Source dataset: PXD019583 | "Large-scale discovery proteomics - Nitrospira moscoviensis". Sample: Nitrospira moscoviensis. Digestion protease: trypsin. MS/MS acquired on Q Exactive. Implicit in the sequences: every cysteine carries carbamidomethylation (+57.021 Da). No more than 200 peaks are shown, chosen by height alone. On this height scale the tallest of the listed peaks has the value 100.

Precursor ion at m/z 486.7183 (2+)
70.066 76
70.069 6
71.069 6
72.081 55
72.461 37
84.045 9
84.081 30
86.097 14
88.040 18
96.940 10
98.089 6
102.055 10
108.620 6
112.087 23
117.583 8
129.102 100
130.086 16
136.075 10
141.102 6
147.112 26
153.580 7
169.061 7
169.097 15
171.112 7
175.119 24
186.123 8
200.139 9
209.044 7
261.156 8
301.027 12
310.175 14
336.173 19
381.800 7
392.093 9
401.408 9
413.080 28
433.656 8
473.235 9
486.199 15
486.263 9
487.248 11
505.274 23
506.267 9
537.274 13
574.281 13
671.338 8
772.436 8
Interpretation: EGDPTYYK (secure)
PTMs: none
Calculated monoisotopic mass: 971.4236 Da
Error: -1.6 ppm
Share of listed intensity explained: 47%
Bonds covered: 5 of 7
Species: Nitrospira moscoviensis
Order not fixed by the main ion series: E1-D3
Ion assignments:
y1-H2O	129.10
Imm-P	70.07
Imm-K-NH3	84.08
y1	147.11
y5^2	336.17
Imm-D	88.04
y1-NH3	130.09
y2	310.18
y4	574.28
a1	102.06
Imm-Y	136.08
y3	473.24
Imm-E-H2O	84.05
y5	671.34
b2-H2O	169.06
Imm-P M+1	71.07